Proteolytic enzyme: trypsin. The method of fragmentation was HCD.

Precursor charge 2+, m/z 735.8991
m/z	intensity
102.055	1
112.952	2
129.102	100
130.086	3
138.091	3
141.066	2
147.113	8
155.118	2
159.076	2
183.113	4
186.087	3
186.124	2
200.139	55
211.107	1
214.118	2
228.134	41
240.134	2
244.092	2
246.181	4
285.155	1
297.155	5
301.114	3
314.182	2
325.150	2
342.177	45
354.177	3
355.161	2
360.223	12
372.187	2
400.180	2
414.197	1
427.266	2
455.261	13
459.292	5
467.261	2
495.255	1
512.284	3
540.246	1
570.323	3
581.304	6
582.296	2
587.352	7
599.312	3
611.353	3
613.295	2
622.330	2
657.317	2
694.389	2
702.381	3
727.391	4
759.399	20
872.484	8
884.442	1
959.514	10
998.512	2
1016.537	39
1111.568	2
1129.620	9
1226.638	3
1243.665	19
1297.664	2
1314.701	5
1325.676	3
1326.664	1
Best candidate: (+57.02)-VANLGSLGDQVNVK
Probability: 70%
Other contenders: another sequence or form, 30%
Measured neutral mass: 1469.784 Da
Annotation: a1 129.102; y1-17 130.086; y1 147.113; internal AN 186.087; internal VN-28 186.124; a2 200.139; internal VN 214.118; b2 228.134; internal DQ 244.092; y2 246.181; internal NLG 285.155; internal GDQ 301.114; a3 314.182; b3-17 325.150; b3 342.177; y3 360.223; internal NLGS 372.187; internal GDQV 400.180; internal LGDQ 414.197; a4 427.266; b4 455.261; y4 459.292; b5-17 495.255; b5 512.284; y5-17 570.323; b6-18 581.304; y5 587.352; b6 599.312; y12^2 622.330; b7-18 694.389; y6 702.381; parent-17^2 727.391; y7 759.399; y8 872.484; b9 884.442; y9 959.514; y10 1016.537; b11 1111.568; y11 1129.620; y12-17 1226.638; y12 1243.665; y13-17 1297.664; y13 1314.701